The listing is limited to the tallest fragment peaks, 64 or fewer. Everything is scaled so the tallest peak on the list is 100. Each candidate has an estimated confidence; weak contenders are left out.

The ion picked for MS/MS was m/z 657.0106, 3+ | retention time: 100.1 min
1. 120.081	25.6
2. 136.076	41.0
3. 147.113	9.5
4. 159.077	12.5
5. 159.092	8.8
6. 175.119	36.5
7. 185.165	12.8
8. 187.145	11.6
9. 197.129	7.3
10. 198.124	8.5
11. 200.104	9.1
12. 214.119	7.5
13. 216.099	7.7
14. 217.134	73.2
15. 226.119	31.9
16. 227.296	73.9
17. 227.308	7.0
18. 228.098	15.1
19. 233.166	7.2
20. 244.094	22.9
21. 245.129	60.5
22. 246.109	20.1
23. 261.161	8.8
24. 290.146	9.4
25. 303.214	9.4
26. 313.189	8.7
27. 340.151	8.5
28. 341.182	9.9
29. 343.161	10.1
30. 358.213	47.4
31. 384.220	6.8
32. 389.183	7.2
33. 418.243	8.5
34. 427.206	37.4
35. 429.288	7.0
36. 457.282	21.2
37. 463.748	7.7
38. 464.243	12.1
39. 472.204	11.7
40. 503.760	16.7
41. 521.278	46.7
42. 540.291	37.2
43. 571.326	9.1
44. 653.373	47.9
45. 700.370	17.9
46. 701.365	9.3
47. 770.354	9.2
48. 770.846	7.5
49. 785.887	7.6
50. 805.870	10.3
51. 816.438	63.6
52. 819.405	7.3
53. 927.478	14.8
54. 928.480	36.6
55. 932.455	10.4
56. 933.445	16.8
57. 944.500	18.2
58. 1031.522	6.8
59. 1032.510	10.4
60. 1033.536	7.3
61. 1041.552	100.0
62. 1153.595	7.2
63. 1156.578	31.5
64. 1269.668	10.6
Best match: PFLVNELDPQYLLHDR [99%]
Mods: none
Theoretical neutral mass: 1968.0105 Da
Error: -0.3 ppm
Bonds covered: 14 of 15
Observed mass: 1968.010 Da
Marked peaks: imm(F) = 120.081 | imm(Y) = 136.076 | y1 = 175.119 | internal-PQ-CO = 198.124 | internal-VN = 214.119 | internal-NE-CO = 216.099 | a2 = 217.134 | internal-PQ = 226.119 | internal-FL-CO = 233.166 | internal-NE = 244.094 | b2 = 245.129 | internal-FL = 261.161 | y2 = 290.146 | internal-VNE = 343.161 | b3 = 358.213 | internal-PQY = 389.183 | y3 = 427.206 | a4 = 429.288 | b4 = 457.282 | y7-H2O^2+ = 463.748 | y7-NH3^2+ = 464.243 | internal-NELD = 472.204 | y8^2+ = 521.278 | y4 = 540.291 | b5 = 571.326 | y5 = 653.373 | b6 = 700.370 | y6 = 816.438 | y7-NH3 = 927.478 | b8 = 928.480 | y7 = 944.500 | y8 = 1041.552 | b10 = 1153.595 | y9 = 1156.578 | y10 = 1269.668

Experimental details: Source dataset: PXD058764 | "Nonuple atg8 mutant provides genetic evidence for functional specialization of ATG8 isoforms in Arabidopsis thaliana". The specimen is from Arabidopsis thaliana. Experimental condition: strain: Col-0; material: seedlings, 7-day-old; extract: streptavidin pull-down of biotinylated proteins, on-bead trypsin digest. Enzymatic digestion was performed using trypsin. Spectra were acquired by HCD fragmentation; the instrument was Orbitrap Exploris 480.